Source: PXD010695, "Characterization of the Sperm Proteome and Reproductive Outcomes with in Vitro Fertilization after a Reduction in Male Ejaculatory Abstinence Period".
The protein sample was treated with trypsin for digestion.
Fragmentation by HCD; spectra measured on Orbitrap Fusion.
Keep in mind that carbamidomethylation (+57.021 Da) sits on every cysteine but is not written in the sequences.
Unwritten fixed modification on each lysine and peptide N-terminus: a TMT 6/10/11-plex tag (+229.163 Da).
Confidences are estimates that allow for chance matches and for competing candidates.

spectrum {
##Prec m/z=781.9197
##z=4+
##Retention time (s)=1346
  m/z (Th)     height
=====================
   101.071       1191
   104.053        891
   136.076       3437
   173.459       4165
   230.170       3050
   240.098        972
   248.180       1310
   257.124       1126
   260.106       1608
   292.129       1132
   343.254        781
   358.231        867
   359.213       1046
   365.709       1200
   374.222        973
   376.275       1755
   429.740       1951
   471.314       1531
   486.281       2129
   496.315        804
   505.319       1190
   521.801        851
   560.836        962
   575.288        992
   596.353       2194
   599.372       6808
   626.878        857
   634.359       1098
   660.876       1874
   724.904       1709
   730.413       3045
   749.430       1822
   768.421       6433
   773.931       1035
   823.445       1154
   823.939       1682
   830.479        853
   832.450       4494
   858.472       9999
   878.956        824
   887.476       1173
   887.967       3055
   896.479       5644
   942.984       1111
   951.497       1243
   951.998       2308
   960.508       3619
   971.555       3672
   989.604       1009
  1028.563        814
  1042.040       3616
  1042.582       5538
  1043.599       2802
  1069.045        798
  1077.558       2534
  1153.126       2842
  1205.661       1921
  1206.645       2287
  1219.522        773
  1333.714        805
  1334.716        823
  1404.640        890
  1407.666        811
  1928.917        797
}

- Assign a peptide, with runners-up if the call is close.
  QLQMQIAYQQQSQEAEKEEK (0.99)

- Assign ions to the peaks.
  b5 858.472 | b3 599.372 | y9(2+) 768.421 | y11(2+) 896.479 | y10(2+) 832.450 | b6 971.555 | y12(2+) 960.508 | y13(2+) 1042.040 | immonium Y 136.076 | y11-NH3(2+) 887.967 | tag ion 230.170 | b4 730.413 | y14(2+) 1077.558 | y12-NH3(2+) 951.998 | y6(2+) 596.353 | b8 1205.661 | y7(2+) 660.876 | y1 376.275 | y8(2+) 724.904 | y10-NH3(2+) 823.939 | QM internal 260.106 | b2 471.314 | y12-H2O(2+) 951.497 | immonium Q 101.071 | y2 505.319 | y11-H2O(2+) 887.476 | y10-H2O(2+) 823.445 | YQ internal 292.129 | QQ internal 257.124 | y3 634.359 | y5(3+) 374.222 | y5(2+) 560.836 | immonium M 104.053 | b1 358.231 | a5 830.479 | b9 M+1 1334.716 | b9 1333.714 | y4(2+) 496.315 | y14-NH3(2+) 1069.045

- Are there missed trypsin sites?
  The count is 1, after K17.

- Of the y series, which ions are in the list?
  y1, y2, y3, y4, y5, y6, y7, y8, y9, y10, y11, y12, y13 and y14.